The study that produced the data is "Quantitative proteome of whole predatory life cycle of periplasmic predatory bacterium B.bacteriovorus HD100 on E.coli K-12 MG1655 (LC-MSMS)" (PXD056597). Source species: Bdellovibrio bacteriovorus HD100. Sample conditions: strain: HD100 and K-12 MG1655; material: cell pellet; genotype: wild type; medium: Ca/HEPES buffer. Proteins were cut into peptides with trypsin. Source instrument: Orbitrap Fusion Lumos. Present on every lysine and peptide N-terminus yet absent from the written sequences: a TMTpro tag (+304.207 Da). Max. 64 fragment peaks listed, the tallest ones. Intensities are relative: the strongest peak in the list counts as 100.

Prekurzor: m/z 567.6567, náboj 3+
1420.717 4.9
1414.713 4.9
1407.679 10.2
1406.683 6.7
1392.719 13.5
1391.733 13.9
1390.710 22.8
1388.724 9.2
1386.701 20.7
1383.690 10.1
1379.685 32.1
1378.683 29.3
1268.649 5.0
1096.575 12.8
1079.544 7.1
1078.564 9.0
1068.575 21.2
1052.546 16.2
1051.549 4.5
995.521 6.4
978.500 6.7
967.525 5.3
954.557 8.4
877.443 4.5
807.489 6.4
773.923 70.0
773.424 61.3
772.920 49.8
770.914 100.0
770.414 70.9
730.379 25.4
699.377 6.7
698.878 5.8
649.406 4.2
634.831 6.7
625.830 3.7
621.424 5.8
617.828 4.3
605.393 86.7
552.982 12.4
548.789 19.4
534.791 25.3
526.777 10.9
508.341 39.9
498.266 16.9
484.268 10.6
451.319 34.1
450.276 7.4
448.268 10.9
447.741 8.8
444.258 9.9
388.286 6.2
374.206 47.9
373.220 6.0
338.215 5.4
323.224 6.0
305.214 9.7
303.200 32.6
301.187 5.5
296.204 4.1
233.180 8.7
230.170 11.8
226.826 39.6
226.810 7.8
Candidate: NRGDFTTPGK
Confidence: 99%
Alternatives: -
Elemental formula: C62[13C]14H123N17[15N]4O22 | Theoretical neutral mass: 1699.9503 Da | Matched intensity: 36% | Backbone bonds with an ion: 6 of 9 | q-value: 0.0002 | Source protein: Glutamine--tRNA ligase (glnS, Q6MN89) | Protein positions: 142-151 | Precursor neutral mass: 1699.948 Da
Explained peaks:
303.200,y3^2
305.214,intact tag
374.206,b4^2
447.741,b5^2
451.319,y1
498.266,b6^2
508.341,y2
526.777,y7-NH3^2
548.789,b7^2
605.393,y3
625.830,b9^2
730.379,b4-NH3
807.489,y5
877.443,b5-NH3
954.557,y6
967.525,a6
978.500,b6-NH3
995.521,b6
1068.575,a7
1078.564,b7-H2O
1079.544,b7-NH3
1096.575,b7